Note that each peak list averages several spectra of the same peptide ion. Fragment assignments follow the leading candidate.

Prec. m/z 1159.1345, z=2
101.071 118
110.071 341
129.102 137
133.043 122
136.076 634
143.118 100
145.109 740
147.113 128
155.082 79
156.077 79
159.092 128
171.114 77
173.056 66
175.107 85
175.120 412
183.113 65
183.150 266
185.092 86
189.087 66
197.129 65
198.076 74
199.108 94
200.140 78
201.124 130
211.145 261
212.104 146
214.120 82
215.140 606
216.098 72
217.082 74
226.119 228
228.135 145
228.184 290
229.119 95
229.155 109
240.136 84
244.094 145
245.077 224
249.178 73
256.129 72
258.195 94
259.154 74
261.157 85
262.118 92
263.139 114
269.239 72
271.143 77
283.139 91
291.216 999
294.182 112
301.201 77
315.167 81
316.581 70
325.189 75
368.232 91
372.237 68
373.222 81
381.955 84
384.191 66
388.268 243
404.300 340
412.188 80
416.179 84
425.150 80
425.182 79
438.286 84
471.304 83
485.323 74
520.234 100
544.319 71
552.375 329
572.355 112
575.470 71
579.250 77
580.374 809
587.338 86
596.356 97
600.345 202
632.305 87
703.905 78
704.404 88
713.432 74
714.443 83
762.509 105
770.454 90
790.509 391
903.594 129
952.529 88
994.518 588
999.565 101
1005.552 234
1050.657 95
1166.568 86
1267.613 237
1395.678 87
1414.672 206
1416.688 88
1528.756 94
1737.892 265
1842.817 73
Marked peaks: 175.120 is y1 +R | 520.234 is y5 | 994.518 is y9 | 1166.568 is y11 +GD | 1267.613 is y12 +T | 1414.672 is y13 +F | 1737.892 is y16 +PIL | 1005.552 is y17^2 +K[+144.1021] | 580.374 is b2 +[+144.1021]-YK[+144.1021] | 790.509 is b4 +PI | 903.594 is b5 +L | 1050.657 is b6 +F | 703.905 is b10-18^2 | 704.404 is b10-17^2 | 552.375 is a2 | 762.509 is a4 | 471.304 is internal PILF | 572.355 is internal PILFT | 133.043 is Imm-C(cam) | 136.076 is Imm-Y | 145.109 is tag ion
Interpretation: [+144.1021]-YK[+144.1021]PILFTGDTLFIAGC[+57.0215]GR - near certain
Formula: C102[13C]6H169N25[15N]2O27S
Calculated mass: 2316.2544 Da
Matched intensity: 37%
Residues whose order the peaks leave open: P3-I4, G8-D9, T10-I13, A14-G17

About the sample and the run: The analysed material came from Plasmodium falciparum. MS2 fragmentation method: HCD.